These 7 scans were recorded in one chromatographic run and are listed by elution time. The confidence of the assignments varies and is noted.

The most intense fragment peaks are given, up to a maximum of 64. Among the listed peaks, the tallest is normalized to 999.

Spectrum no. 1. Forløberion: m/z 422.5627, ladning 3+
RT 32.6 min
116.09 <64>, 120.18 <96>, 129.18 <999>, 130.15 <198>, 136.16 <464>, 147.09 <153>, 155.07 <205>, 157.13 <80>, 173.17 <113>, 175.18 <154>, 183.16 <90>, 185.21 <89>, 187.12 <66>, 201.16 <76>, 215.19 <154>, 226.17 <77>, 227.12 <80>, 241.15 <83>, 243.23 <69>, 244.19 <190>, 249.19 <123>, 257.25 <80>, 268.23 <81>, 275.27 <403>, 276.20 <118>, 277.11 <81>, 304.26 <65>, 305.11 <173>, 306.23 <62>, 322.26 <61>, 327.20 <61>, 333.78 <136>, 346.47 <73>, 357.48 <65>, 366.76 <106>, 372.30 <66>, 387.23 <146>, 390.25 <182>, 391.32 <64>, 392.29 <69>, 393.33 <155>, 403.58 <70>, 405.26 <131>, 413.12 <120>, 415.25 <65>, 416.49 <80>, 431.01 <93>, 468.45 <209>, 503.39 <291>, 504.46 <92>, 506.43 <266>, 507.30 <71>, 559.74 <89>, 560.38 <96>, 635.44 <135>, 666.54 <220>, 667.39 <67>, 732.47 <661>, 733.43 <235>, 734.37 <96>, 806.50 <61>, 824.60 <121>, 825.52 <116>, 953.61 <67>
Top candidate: KEFKPEISMR isolated at M+1 (0.90)
Elemental formula: C56H93N15O16S
Calculated mass: 1263.6645 Da
Residues the ladder does not order: K1-F3, S8-M9
Interpreted peaks:
116.09 <64> [?], 120.18 <96> [imm. F], 129.18 <999> [?], 130.15 <198> [?], 136.16 <464> [?], 147.09 <153> [?], 155.07 <205> [?], 157.13 <80> [y1-18], 173.17 <113> [?], 175.18 <154> [y1], 183.16 <90> [?], 185.21 <89> [?], 187.12 <66> [?], 201.16 <76> [?], 215.19 <154> [?], 226.17 <77> [?], 227.12 <80> [?], 241.15 <83> [?], 243.23 <69> [?], 244.19 <190> [?], 249.19 <123> [?], 257.25 <80> [?], 268.23 <81> [?], 275.27 <403> [?], 276.20 <118> [?], 277.11 <81> [?], 304.26 <65> [?], 305.11 <173> [?], 306.23 <62> [?], 322.26 <61> [?], 327.20 <61> [?], 333.78 <136> [?], 346.47 <73> [?], 357.48 <65> [?], 366.76 <106> [y6^2], 372.30 <66> [?], 387.23 <146> [b3-18], 390.25 <182> [?], 391.32 <64> [?], 392.29 <69> [?], 393.33 <155> [y3], 403.58 <70> [?], 405.26 <131> [b3], 413.12 <120> [?], 415.25 <65> [?], 416.49 <80> [precursor-18^3], 431.01 <93> [y7^2], 468.45 <209> [?], 503.39 <291> [?], 504.46 <92> [?], 506.43 <266> [y4], 507.30 <71> [y4 iso1], 559.74 <89> [?], 560.38 <96> [?], 635.44 <135> [y5], 666.54 <220> [?], 667.39 <67> [?], 732.47 <661> [y6], 733.43 <235> [y6 iso1], 734.37 <96> [?], 806.50 <61> [?], 824.60 <121> [?], 825.52 <116> [?], 953.61 <67> [?]

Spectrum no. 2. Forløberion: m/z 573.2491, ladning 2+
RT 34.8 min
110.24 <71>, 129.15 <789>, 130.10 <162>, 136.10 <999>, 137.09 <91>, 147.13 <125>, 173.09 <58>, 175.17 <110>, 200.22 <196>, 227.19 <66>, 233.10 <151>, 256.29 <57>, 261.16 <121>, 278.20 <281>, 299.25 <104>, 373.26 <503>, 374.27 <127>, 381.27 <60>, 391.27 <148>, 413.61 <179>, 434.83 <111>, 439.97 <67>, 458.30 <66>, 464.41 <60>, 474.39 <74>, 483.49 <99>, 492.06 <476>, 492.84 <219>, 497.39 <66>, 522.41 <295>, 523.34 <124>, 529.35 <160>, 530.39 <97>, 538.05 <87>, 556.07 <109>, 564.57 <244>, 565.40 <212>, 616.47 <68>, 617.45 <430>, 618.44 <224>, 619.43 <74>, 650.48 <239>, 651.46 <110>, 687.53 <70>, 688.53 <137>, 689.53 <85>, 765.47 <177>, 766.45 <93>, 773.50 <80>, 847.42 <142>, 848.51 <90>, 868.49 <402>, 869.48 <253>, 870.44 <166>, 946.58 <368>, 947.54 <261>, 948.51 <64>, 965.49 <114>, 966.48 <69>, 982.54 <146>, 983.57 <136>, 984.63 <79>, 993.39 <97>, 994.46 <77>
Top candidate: YNCDKMICR (0.90)
Protein: Ubiquitin-ribosomal protein eL40 fusion protein (UBA52, P62987)
Interpreted peaks:
110.24 <71> [?], 129.15 <789> [?], 130.10 <162> [?], 136.10 <999> [?], 137.09 <91> [?], 147.13 <125> [?], 173.09 <58> [?], 175.17 <110> [y1], 200.22 <196> [?], 227.19 <66> [?], 233.10 <151> [?], 256.29 <57> [?], 261.16 <121> [b2-17 or y2-17], 278.20 <281> [y2 or b2], 299.25 <104> [?], 373.26 <503> [y3-18], 374.27 <127> [?], 381.27 <60> [b3], 391.27 <148> [y3], 413.61 <179> [?], 434.83 <111> [y7^2 or b7^2], 439.97 <67> [?], 458.30 <66> [?], 464.41 <60> [?], 474.39 <74> [?], 483.49 <99> [?], 492.06 <476> [y8^2], 492.84 <219> [?], 497.39 <66> [?], 522.41 <295> [y4], 523.34 <124> [y4 iso1], 529.35 <160> [?], 530.39 <97> [?], 538.05 <87> [?], 556.07 <109> [?], 564.57 <244> [precursor-18^2], 565.40 <212> [?], 616.47 <68> [?], 617.45 <430> [?], 618.44 <224> [?], 619.43 <74> [?], 650.48 <239> [y5], 651.46 <110> [y5 iso1], 687.53 <70> [?], 688.53 <137> [?], 689.53 <85> [?], 765.47 <177> [y6], 766.45 <93> [y6 iso1], 773.50 <80> [?], 847.42 <142> [?], 848.51 <90> [?], 868.49 <402> [y7], 869.48 <253> [y7 iso1], 870.44 <166> [?], 946.58 <368> [?], 947.54 <261> [?], 948.51 <64> [?], 965.49 <114> [y8-17], 966.48 <69> [y8-17 iso1], 982.54 <146> [y8], 983.57 <136> [?], 984.63 <79> [?], 993.39 <97> [?], 994.46 <77> [?]

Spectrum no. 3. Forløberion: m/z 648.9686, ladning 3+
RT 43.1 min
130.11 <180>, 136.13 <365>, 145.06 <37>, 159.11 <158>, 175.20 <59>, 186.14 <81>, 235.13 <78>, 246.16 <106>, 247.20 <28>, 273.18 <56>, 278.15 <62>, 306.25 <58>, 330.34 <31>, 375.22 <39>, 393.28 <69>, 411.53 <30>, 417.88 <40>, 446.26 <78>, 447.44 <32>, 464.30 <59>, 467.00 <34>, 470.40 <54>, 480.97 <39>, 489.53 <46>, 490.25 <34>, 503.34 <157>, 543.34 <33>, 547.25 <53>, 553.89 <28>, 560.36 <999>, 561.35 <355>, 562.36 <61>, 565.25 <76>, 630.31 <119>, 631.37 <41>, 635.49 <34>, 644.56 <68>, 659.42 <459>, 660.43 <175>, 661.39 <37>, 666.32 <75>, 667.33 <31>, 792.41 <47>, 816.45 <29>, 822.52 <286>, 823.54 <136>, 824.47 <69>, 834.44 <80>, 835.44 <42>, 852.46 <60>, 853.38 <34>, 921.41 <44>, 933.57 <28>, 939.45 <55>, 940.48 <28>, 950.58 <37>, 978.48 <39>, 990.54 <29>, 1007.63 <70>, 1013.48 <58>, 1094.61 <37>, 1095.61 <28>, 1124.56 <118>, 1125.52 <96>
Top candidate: no peptide assigned

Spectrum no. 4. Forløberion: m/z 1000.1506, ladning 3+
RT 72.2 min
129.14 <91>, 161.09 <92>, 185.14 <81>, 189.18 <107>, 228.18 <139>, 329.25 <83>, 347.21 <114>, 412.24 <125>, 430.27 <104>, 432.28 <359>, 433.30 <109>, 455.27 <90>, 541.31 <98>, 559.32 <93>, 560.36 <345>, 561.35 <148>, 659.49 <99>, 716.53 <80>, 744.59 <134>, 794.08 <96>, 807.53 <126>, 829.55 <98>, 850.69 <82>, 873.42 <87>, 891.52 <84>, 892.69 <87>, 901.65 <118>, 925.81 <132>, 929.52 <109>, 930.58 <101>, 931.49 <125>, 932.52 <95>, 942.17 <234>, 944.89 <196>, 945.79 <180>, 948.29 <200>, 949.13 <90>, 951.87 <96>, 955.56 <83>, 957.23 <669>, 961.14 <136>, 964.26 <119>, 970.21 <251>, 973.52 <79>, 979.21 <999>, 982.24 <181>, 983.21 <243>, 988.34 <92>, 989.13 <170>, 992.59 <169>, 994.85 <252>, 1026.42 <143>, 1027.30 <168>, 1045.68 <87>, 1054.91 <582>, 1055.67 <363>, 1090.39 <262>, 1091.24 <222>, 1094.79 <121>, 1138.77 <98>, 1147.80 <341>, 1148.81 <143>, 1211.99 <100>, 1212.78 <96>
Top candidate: not identified

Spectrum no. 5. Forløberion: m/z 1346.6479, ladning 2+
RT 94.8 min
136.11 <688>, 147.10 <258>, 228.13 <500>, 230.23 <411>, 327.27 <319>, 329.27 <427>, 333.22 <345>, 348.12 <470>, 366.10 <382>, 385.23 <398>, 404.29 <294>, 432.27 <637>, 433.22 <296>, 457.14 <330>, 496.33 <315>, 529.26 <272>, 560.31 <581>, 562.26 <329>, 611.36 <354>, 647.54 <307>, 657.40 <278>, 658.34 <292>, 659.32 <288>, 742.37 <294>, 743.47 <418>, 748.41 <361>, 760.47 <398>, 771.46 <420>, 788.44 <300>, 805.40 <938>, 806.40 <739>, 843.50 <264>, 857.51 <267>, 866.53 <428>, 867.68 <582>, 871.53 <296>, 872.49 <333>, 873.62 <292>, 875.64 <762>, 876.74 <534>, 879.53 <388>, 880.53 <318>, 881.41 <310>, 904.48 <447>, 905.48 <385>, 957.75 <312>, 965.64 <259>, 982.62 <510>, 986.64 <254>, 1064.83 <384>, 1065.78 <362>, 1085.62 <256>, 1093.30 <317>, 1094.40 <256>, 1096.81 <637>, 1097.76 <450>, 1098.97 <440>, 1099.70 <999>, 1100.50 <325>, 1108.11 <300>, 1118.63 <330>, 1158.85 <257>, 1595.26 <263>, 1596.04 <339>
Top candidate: not identified

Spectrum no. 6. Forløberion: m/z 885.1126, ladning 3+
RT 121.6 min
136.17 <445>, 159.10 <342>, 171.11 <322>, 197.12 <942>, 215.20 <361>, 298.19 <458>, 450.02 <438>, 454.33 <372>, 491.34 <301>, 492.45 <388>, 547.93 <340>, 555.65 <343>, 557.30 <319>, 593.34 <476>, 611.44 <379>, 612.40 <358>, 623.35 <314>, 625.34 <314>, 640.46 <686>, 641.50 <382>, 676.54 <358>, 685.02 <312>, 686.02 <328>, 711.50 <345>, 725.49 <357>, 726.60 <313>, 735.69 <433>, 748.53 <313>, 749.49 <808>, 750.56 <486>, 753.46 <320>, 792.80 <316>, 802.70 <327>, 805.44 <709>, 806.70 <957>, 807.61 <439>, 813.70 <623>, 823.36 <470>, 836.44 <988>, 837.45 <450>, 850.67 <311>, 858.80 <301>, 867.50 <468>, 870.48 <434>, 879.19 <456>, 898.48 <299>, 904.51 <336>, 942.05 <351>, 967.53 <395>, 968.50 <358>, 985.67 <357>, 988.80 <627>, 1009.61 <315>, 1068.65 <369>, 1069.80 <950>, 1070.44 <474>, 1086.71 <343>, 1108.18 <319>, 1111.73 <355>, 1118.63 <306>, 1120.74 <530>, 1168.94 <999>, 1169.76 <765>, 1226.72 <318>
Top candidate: not identified

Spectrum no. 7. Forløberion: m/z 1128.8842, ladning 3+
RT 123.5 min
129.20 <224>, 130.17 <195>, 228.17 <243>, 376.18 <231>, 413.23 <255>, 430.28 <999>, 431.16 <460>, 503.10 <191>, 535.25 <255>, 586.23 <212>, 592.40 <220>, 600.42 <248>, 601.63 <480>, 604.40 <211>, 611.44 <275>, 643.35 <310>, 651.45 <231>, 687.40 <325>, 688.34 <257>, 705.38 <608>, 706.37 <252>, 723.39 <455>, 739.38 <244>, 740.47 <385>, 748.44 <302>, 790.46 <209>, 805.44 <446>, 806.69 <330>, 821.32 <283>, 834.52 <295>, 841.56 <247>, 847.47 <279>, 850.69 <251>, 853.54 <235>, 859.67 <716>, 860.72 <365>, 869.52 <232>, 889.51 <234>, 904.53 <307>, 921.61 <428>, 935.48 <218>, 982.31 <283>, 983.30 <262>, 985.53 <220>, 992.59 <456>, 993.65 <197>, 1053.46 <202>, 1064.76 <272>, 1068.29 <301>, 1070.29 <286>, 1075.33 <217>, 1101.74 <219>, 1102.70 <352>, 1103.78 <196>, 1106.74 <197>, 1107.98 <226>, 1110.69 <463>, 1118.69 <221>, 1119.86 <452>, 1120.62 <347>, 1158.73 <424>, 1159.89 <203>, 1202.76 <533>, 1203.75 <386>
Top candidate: no reliable match

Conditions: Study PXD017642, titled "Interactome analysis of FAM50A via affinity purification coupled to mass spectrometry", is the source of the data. organism=Homo sapiens. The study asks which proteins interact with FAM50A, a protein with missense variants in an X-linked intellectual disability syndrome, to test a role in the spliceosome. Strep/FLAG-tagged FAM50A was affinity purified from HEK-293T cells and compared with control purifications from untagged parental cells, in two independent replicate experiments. Recorded for this sample: strain: HEK-293T/17; material: cells, whole-cell extract; extract: streptavidin affinity purification, on-bead tryptic digest. The protease here was trypsin. Setup: Orbitrap Fusion, HCD. MS2 resolution: low (0.5 m/z tolerance).